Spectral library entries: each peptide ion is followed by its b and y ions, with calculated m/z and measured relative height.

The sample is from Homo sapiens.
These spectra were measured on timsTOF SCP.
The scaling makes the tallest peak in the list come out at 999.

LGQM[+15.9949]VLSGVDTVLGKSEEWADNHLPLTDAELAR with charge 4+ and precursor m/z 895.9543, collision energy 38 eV
[299.171,745] "b3"
[446.207,432] "b4"
[545.275,559] "b5"
[559.320,339] "y5"
[658.359,245] "b6"
[674.347,779] "y6"
[675.362,999] "y12^2"
[802.413,635] "b8"
[901.481,508] "b9"
[985.531,711] "y9"
[1117.556,161] "b11"

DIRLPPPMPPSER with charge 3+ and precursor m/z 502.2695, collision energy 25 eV
[293.153,657] "y5^2"
[298.182,999] "b5^2"
[346.708,747] "b6^2"
[395.235,605] "b7^2"
[488.246,405] "y4"
[498.303,568] "b4"
[509.281,400] "b9^2"
[585.299,904] "y5"
[595.356,552] "b5"
[716.340,468] "y6"
[813.392,421] "y7"
[920.502,315] "b8"

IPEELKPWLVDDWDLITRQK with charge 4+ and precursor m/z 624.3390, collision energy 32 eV
[379.748,691] "y6^2"
[431.272,547] "y3"
[437.261,999] "y7^2"
[469.229,650] "b4"
[532.320,643] "y4"
[645.404,342] "y5"
[758.488,205] "y6"
[1059.595,588] "y8"
[1078.081,780] "y17^2"

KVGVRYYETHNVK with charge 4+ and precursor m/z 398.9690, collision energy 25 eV
[249.145,999] "y4^2"
[299.669,723] "y5^2"
[360.224,532] "y3"
[497.283,519] "y4"
[598.331,605] "y5"
[674.344,480] "b11^2"
[683.349,605] "y11^2"
[727.373,361] "y6"
[890.437,223] "y7"
[1096.579,572] "b9"

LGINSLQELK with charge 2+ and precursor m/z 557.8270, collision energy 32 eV
[260.197,234] "y2"
[284.197,119] "b3"
[389.239,182] "y3"
[398.240,405] "b4"
[485.272,367] "b5"
[517.298,999] "y4"
[630.382,140] "y5"
[717.414,939] "y6"
[831.457,842] "y7"
[855.457,332] "b8"
[944.541,227] "y8"
[968.541,332] "b9"
[1001.563,590] "y9"

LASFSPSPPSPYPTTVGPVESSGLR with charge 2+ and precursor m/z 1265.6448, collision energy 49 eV
[690.346,999] "b7"
[844.452,557] "y8"
[901.474,450] "y9"
[971.483,549] "b10"
[1101.590,655] "y11"
[1231.599,344] "b12"

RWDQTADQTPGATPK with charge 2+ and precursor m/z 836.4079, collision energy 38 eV
[244.166,758] "y2"
[458.215,410] "b3"
[570.325,910] "y6"
[687.321,714] "b5"
[758.358,999] "b6"
[799.431,758] "y8"
[873.385,696] "b7"
[914.458,847] "y9"
[985.495,589] "y10"
[1001.444,473] "b8"
[1102.491,562] "b9"
[1329.628,518] "y13"
[1428.650,330] "b13"

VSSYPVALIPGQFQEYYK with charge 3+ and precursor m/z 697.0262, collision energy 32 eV
[437.203,465] "b4"
[580.275,999] "y9^2"
[602.282,651] "y4"
[633.324,273] "b6"
[636.817,482] "y10^2"
[704.361,401] "b7"
[730.341,325] "y5"
[817.445,354] "b8"
[826.938,366] "y14^2"
[877.409,256] "y6"
[930.529,174] "b9"
[1062.489,407] "y8"
[1159.542,226] "y9"